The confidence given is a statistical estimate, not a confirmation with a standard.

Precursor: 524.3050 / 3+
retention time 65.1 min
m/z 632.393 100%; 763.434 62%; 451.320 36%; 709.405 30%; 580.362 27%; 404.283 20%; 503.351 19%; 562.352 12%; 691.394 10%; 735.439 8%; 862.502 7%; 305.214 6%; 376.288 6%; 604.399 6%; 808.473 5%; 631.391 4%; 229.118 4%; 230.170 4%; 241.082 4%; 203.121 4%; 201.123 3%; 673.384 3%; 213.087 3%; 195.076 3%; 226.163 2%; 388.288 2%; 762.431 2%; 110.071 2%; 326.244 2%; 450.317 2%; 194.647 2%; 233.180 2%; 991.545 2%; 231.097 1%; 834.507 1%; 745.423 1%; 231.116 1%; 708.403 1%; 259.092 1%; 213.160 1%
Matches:
* [TMTpro]-VVEMVEEK[TMTpro] [99%]
Modifications: a TMTpro tag on the N-terminus and a TMTpro tag on K8
Bonds covered: 7 of 7
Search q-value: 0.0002
Assigned peaks:
m/z 632.393 100% (b3+); 763.434 62% (b4+); 451.320 36% (y1+); 709.405 30% (y3+); 580.362 27% (y2+); 404.283 20% (b1+); 503.351 19% (b2+); 562.352 12% (y2-H2O+); 691.394 10% (y3-H2O+); 735.439 8% (a4+); 862.502 7% (b5+); 305.214 6% (intact tag); 376.288 6% (a1+); 604.399 6% (a3+); 808.473 5% (y4+); 631.391 4% (?); 229.118 4% (internal VE); 230.170 4% (?); 241.082 4% (internal EE-H2O); 203.121 4% (internal MV-CO); 201.123 3% (internal VE-CO); 673.384 3% (?); 213.087 3% (?); 195.076 3% (?); 226.163 2% (y1++); 388.288 2% (?); 762.431 2% (?); 110.071 2% (?); 326.244 2% (?); 450.317 2% (?); 194.647 2% (?); 233.180 2% (?); 991.545 2% (b6+); 231.097 1% (internal EE-CO); 834.507 1% (a5+); 745.423 1% (b4-H2O+); 231.116 1% (internal MV); 708.403 1% (?); 259.092 1% (internal EE); 213.160 1% (?)

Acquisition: Sample organism: Rattus norvegicus. Experimental condition: material: hippocampus; time: young adult (8 weeks old at start); tmt mix: ethanol gavage and water gavage rats; fraction: 21. Peptides were generated by digestion with trypsin. The experiment used Q Exactive HF as its mass spectrometer.